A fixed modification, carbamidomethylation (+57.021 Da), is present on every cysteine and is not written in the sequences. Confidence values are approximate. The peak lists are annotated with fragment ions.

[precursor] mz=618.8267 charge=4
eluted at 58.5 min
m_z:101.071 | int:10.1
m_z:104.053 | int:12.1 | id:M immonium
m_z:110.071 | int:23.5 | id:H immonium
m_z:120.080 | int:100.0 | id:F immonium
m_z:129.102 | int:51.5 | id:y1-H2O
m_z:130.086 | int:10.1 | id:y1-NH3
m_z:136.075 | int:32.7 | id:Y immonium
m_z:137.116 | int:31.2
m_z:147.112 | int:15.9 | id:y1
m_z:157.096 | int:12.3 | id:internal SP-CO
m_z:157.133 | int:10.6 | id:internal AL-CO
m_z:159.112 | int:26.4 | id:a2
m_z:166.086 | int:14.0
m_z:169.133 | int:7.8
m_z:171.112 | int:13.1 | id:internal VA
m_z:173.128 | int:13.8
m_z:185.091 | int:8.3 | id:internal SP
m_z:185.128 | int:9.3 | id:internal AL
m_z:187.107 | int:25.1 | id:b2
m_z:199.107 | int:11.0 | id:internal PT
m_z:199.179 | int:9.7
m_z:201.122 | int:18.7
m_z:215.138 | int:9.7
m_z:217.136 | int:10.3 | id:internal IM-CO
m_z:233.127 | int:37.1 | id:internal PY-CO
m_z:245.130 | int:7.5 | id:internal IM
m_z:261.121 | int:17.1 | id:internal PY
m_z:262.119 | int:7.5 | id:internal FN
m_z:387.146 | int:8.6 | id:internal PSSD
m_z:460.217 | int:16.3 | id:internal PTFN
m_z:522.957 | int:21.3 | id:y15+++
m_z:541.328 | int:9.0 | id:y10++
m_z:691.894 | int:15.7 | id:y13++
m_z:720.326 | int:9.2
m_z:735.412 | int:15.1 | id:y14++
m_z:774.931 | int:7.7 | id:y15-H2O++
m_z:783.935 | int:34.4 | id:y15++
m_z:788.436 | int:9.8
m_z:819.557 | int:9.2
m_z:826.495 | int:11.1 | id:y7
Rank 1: VSPYPTFNPSSDVAALHKAIMVK
Est. probability: 90%
Calculated monoisotopic mass: 2471.2883 Da
Cleavages seen: 7 of 22
Order not fixed by the main ion series: V1-S2, P3-N8, S11-V13, A14-L16, H17-V22

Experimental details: The sample analysed here came from Homo sapiens. Experimental condition: material: cell lysate; method: SILAC, Q Exactive; silac pair: MCF-10A vs MCF-7. Note that fragmentation was by HCD.